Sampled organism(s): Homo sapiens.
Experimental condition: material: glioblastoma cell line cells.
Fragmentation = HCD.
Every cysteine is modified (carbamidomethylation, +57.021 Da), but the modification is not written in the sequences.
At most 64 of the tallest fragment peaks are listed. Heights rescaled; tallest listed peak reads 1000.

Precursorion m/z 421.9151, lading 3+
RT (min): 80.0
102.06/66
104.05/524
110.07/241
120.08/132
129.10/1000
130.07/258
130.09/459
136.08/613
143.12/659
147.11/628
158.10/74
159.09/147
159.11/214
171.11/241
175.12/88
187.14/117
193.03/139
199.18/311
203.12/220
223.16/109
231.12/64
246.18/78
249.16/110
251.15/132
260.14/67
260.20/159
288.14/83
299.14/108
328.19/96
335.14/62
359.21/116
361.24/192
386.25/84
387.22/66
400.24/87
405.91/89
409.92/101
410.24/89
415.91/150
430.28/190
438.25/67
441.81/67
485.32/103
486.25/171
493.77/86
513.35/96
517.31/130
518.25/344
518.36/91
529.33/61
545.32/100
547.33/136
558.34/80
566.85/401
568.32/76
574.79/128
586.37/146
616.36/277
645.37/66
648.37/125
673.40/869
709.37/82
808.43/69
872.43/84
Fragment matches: 147.11 y1 +K, 260.20 y2 +L, 361.24 y3 +T, 547.33 y4 +W, 648.37 y5 +T, 517.31 y8 2+ +RTK, 566.85 y9 2+ +V, 231.12 b2 +MV, 387.22 b3 +R, 616.36 b5 +TK, 359.21 b6 2+ +T, 129.10 y1-H2O, 130.09 y1-NH3, 493.77 b8-H2O 2+, 203.12 a2, 415.91 precursor-H2O 3+, 386.25 internal RTK, 485.32 internal VRTK, 104.05 imm(M), 159.09 imm(W)
Candidates, best first:
- MVRTKTWTLK: 0.99
Molecular formula: C57H98N16O14S; Theoretical neutral mass: 1262.7169 Da; Precursor error: +5.2 ppm; Intensity explained: 41%; Protein: Prostaglandin reductase 1 (PTGR1, Q14914); Organism: Homo sapiens; Observed mass: 1262.723 Da; Order not fixed by the main ion series: T4-K5